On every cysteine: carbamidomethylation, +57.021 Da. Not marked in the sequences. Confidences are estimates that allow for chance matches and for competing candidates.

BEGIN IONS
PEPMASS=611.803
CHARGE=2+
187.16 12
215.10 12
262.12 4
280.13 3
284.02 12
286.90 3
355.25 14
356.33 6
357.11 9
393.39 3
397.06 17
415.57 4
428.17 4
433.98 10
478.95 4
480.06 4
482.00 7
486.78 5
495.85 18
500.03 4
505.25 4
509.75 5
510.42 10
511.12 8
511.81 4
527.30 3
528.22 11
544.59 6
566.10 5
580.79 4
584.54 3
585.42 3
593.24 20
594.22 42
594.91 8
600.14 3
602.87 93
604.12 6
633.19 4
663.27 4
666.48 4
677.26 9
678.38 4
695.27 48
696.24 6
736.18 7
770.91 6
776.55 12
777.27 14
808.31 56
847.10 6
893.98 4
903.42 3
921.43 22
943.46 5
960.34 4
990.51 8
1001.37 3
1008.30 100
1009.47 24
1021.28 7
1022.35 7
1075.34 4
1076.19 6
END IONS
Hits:
1. TLSIITCGDDK: confident, 99%
Formula: C50H87N13O20S | Calculated monoisotopic mass: 1221.5911 Da | Backbone bonds with an ion: 7 of 10 | Stretches of unproven order: T1-L2, G8-D9, D10-K11
Explained peaks: y2 = 262.12, y4 = 433.98, y5 = 594.22, y6 = 695.27, y7 = 808.31, y8 = 921.43, y9 = 1008.30, b2 = 215.10, b5 = 528.22, y6-H2O = 677.26, y8-H2O = 903.42, y9-H2O = 990.51, y9-H2O++ = 495.85, b3-H2O = 284.02, b4-H2O = 397.06, b5-H2O = 510.42, b9-H2O = 943.46, a2 = 187.16, prec-H2O++ = 602.87, y6-H2O isotope = 678.38, y6 isotope = 696.24, y9 isotope = 1009.47

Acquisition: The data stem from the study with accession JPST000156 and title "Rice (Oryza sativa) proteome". Species: Oryza sativa. Tryptic digests of cultured rice cell proteins, optionally fractionated by SCX or IEF; nanoLC-MS/MS on an LTQ Orbitrap hybrid ion trap-orbitrap. The proteins underwent trypsin digestion. The data come from LTQ Orbitrap. Fragment masses are of low resolution, good to about 0.5 m/z.